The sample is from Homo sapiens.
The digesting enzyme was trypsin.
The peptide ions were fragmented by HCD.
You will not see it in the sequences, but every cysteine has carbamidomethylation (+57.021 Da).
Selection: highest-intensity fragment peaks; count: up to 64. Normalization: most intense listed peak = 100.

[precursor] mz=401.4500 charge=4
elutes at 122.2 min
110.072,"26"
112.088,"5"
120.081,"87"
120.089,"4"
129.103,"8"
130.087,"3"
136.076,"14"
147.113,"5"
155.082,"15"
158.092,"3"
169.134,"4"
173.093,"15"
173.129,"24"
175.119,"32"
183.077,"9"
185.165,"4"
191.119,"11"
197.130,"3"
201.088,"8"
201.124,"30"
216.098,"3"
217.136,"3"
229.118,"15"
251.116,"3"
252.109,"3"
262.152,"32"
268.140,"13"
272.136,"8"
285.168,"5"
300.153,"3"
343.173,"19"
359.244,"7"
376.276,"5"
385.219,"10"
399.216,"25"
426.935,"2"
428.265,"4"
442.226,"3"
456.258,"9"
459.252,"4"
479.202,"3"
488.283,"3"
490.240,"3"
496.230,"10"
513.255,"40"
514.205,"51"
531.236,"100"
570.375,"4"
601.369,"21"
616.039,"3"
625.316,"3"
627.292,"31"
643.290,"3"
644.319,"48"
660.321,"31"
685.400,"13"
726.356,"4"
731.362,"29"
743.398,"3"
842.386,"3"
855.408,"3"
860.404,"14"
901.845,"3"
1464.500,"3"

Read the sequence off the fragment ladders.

The neutral mass is 1601.771 Da for the 4+ precursor at m/z 401.4500.

From a start of water plus a proton (19.018), the y ions read from the C-terminal end:
y1 175.119: +156.101 = R
y2 262.152: +87.033 = S
y3 399.216: +137.064 = H
y4 513.255: +114.039 = N
y5 660.321: +147.066 = F
y6 731.362: +71.041 = A
y7 860.404: +129.042 = E
Delta (MH+ - last y): 742.37 = an unread stretch

b fragments, read from the N-terminus, starting with one proton (1.007):
b2 285.168: +284.161 = a gap consistent with Q + R
b4 531.236: +246.068 = a gap consistent with D + M
b5 644.319: +113.083 = L/I

Given the precursor mass, the b ion at 644.319 and the y ion at 860.404 break bonds that are 99.06 apart: V

These steps get as far as [gap 284.161][gap 246.068]LVEAFNHSR, leaving the gaps open. Read L as L or I.

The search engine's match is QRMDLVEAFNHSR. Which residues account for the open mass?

284.161 = QR (calculated 284.160)
246.068 = MD (calculated 246.067)
The peptide's calculated mass is 1601.773 Da.

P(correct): 0.99
Fragment assignments:
531.24	b_4
120.08	immonium F
514.21	b_4-NH3
644.32	b_5
513.26	y_4
262.15	y_2
175.12	y_1
660.32	y_5
627.29	b_5-NH3
201.12	DL-CO internal
731.36	y_6
110.07	immonium H
399.22	y_3
229.12	DL internal
173.09	EA-CO internal
860.40	y_7
268.14	b_2-NH3
496.23	y_4-NH3
183.08	EA-H2O internal
201.09	EA internal
112.09	immonium R-NH3
285.17	b_2
726.36	b_6-NH3
855.41	b_7-NH3
842.39	y_7-H2O
158.09	y_1-NH3
252.11	NH internal